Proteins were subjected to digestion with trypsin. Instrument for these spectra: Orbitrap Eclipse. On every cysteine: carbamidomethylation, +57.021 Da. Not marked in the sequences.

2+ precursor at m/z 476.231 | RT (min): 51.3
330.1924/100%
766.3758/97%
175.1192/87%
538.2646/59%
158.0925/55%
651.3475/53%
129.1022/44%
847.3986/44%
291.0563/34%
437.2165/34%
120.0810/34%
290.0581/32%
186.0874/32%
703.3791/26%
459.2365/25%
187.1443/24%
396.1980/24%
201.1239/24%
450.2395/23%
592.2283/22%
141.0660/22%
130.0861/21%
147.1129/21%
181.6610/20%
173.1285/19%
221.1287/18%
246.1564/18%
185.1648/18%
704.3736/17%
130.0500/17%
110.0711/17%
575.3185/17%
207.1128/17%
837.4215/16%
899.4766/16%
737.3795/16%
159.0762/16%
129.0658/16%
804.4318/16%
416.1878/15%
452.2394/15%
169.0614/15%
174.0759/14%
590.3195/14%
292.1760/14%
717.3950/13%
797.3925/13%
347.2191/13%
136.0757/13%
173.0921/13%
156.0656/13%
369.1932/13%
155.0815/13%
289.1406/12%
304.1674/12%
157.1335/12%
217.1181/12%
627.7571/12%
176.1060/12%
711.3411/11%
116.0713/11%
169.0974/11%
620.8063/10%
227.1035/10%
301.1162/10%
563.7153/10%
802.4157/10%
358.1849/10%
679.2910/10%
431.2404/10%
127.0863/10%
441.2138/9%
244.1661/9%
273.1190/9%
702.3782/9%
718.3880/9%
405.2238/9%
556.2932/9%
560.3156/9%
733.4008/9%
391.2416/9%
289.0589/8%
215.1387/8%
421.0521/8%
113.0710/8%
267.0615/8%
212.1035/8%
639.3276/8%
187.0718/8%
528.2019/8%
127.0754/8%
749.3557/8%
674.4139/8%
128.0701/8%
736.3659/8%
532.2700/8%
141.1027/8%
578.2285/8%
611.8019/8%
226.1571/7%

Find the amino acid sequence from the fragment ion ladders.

Neutral mass 950.447 Da (precursor m/z 476.231, 2+).

y ladder as read from the C-terminus, with water plus a proton (19.018) as the base:
y1 175.1192: +156.1014 = R
y3 437.2165: +262.0973 = maybe D + F, or M + M; order not shown
y4 538.2646: +101.0481 = T
y5 651.3475: +113.0829 = L/I
y6 766.3758: +115.0283 = D
y7 837.4215: +71.0457 = A
The gap from the last y ion to the whole peptide (MH+) is 114.03, which corresponds to N

b ladder, starting at 1.007 for a proton, read from the N-terminus:
b2 186.0874: +185.0801 = maybe A + N, or G + Q; order not shown
b3 301.1162: +115.0288 = D

From these steps alone: NADLT{262.0973}R. L stands for leucine or isoleucine, which have the same mass.

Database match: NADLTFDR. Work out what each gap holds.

262.0973: FD, 262.095 by calculation
Peptide mass: 950.446 Da (calculated).

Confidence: high
What each peak is: 120.0810 -> Imm-F, 158.0925 -> a2, 169.0614 -> b2-17, 175.1192 -> y1, 186.0874 -> b2, 273.1190 -> a3, 301.1162 -> b3, 437.2165 -> y3, 538.2646 -> y4, 651.3475 -> y5, 749.3557 -> y6-17, 766.3758 -> y6, 837.4215 -> y7